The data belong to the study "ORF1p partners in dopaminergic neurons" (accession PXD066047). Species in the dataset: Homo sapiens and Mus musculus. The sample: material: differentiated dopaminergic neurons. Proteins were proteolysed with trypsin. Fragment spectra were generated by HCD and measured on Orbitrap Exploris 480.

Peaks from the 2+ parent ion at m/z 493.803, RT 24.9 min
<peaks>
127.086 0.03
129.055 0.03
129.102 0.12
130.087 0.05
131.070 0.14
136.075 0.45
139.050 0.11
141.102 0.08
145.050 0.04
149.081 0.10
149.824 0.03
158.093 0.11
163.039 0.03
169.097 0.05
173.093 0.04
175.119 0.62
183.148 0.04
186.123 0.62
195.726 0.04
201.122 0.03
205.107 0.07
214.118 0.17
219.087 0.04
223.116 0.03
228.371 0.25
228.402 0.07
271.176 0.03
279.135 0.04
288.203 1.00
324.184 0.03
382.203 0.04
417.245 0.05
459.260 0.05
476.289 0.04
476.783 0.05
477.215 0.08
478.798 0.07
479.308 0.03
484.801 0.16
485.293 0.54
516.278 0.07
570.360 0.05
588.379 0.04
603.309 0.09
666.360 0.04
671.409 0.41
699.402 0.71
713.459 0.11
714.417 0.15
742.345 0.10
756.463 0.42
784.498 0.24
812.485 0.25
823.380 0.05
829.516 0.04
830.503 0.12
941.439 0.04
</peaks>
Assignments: 158.093 [y1-NH3], 169.097 [b2-NH3], 175.119 [y1], 186.123 [b2], 271.176 [y2-NH3], 288.203 [y2], 417.245 [y3], 484.801 [parent-H2O²⁺], 485.293 [parent-NH3²⁺], 570.360 [b6], 671.409 [a7], 699.402 [b7], 812.485 [b8]
Sequences that fit:
- KGAVITQ[Deamidated]IR | low, 50%
- KQIISELR | low, 40%
Another sequence also explains some of the peaks.
Neutral mass: 985.591 Da